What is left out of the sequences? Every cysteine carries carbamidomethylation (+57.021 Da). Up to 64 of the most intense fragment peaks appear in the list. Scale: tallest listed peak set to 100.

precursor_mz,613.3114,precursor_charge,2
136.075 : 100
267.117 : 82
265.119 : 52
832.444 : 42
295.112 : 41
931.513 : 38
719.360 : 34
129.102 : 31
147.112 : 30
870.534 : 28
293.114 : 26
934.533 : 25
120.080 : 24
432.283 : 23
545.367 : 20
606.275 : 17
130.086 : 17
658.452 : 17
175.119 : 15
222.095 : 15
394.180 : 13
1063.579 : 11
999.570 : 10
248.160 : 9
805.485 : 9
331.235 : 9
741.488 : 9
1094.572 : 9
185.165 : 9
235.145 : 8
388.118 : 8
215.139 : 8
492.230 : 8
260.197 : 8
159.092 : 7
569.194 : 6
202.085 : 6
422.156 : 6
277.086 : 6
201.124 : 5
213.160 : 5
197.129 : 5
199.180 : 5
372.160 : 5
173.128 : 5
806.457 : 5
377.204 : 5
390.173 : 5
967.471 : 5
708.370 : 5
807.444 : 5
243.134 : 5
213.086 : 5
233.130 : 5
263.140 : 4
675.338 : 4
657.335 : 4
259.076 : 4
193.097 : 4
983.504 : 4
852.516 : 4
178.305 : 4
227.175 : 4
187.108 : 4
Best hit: MYVDDGITAIK
Reliability: 99%
Molecular formula: C54H88N12O18S
Theoretical neutral mass: 1224.6060 Da
Precursor mass error: +1.8 ppm
Matched intensity: 51%
Cleavages seen: 8 of 10
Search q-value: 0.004
Observed mass: 1224.608 Da
Residues whose order the peaks leave open: D4-G6
Fragment matches: 129.102 -> y1-H2O, 130.086 -> y1-NH3, 136.075 -> Imm-Y, 147.112 -> y1, 197.129 -> int. IT-H2O, 215.139 -> int. IT, 235.145 -> int. YV-CO, 260.197 -> y2, 263.140 -> int. YV, 267.117 -> a2, 295.112 -> b2, 331.235 -> y3, 394.180 -> b3, 432.283 -> y4, 545.367 -> y5, 832.444 -> y8, 931.513 -> y9, 1094.572 -> y10

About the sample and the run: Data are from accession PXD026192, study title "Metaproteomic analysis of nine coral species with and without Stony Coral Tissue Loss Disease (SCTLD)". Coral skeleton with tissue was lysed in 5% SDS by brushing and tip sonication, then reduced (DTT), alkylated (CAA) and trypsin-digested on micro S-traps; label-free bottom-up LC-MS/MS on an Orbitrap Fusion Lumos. Experimental condition: organism: Meandrina meandrites; material: coral nubbin (tissue with skeleton). Enzyme: trypsin. MS/MS acquired on Orbitrap Fusion Lumos.